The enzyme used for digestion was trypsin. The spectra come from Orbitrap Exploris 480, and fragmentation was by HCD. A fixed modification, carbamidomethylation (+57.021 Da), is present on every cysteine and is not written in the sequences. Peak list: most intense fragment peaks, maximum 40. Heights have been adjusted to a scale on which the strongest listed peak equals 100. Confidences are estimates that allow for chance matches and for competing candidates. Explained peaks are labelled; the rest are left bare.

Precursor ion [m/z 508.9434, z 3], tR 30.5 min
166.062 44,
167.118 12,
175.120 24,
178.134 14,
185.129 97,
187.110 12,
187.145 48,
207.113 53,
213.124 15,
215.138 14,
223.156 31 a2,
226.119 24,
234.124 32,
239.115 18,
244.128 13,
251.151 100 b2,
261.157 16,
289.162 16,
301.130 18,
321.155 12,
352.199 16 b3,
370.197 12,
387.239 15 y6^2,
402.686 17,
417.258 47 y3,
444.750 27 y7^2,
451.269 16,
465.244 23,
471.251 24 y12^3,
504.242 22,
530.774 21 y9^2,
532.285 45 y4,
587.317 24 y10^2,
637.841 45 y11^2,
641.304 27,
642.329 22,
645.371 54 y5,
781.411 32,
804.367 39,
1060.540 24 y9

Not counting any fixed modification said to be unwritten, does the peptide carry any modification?
No modification to report.

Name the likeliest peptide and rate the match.
LHTLGDDKLDNRK
Confidence in the match: 0.99